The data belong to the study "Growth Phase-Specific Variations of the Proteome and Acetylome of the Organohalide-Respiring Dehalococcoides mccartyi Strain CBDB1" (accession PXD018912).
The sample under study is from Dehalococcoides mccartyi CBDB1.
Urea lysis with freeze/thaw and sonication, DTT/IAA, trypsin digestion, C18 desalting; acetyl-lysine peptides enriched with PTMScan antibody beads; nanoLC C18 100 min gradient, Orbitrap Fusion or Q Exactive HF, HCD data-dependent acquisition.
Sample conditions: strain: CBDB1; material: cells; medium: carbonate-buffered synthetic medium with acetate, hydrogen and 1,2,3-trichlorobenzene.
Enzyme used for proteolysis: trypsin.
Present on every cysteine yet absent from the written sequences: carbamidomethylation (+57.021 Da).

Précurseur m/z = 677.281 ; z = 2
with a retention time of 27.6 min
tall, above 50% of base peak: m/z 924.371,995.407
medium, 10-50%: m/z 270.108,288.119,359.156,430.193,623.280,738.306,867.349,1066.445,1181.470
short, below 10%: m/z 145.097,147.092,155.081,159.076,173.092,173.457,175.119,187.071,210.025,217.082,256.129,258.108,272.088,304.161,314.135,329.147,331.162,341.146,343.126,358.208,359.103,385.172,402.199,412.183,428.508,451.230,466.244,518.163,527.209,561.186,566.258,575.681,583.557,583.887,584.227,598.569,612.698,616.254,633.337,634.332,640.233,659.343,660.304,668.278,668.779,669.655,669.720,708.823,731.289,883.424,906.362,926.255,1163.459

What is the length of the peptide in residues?
It contains 13 residues.

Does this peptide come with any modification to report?
No, there is none to report.

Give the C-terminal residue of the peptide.
Residue: arginine (R).

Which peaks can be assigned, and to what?
175.119 = y1 +R, 304.161 = y2 +E, 451.230 = y3 +F, 566.258 = y4 +D, 623.280 = y5 +G, 738.306 = y6 +D, 867.349 = y7 +E, 924.371 = y8 +G, 995.407 = y9 +A, 1066.445 = y10 +A, 1181.470 = y11 +D, 173.092 = b2 +AT, 288.119 = b3 +D, 359.156 = b4 +A, 430.193 = b5 +A, 616.254 = b7 +GE, 731.289 = b8 +D, 906.362 = y8-H2O, 1163.459 = y11-H2O, 155.081 = b2-H2O, 270.108 = b3-H2O, 341.146 = b4-H2O, 412.183 = b5-H2O, 145.097 = a2, 331.162 = a4, 402.199 = a5, 668.278 = precursor-H2O^2, 159.076 = int DA-CO, 187.071 = int DA, 217.082 = int TD, 258.108 = int DAA, 329.147 = int AAGE

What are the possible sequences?
ATDAAGEDGDFER (0.99)

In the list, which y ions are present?
y1, y2, y3, y4, y5, y6, y7, y8, y9, y10 and y11.

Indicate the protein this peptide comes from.
Phosphoglycerate mutase,2,3-bisphosphoglycerate-independent (cbdbA718, A0A916KM86), residues 295 to 307.